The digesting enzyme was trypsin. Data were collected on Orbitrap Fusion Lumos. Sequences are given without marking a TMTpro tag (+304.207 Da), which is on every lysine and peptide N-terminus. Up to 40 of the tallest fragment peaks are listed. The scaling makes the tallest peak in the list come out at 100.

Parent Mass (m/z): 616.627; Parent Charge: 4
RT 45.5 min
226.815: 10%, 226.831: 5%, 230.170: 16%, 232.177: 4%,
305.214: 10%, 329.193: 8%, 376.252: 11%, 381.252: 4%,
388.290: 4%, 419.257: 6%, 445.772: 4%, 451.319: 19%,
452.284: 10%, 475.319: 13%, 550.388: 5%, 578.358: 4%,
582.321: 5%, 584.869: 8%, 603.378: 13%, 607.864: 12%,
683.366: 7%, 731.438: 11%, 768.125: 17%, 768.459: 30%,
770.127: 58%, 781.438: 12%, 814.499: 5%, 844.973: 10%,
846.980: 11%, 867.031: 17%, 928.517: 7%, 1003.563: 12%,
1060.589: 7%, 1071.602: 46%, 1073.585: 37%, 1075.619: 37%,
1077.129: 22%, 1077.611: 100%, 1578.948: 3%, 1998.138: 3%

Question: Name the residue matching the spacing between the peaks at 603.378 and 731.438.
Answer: For a gap of 128.060, the match is glutamine (Q), with residue mass 128.059.

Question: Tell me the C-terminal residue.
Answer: Arginine, i.e. R.

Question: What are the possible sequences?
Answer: AVQQPIKAEEKPGR
Confidence in the match: 99%
Other possibilities: nothing close

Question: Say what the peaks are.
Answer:
1073.585 → y7-NH3
867.031 → y10 2+
603.378 → b3
475.319 → b2
731.438 → b4
376.252 → b1
305.214 → whole tag
329.193 → y3
578.358 → y10 3+
381.252 → y4 2+
445.772 → y5 2+

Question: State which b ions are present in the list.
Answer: b1, b2, b3 and b4.

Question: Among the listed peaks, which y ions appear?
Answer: y3, y4, y5 and y10.

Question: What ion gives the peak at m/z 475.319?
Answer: m/z 475.319 is identified as b2, representing the first 2 residues (AV), charge 1+.

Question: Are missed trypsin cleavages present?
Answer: 1 left uncut: after K7.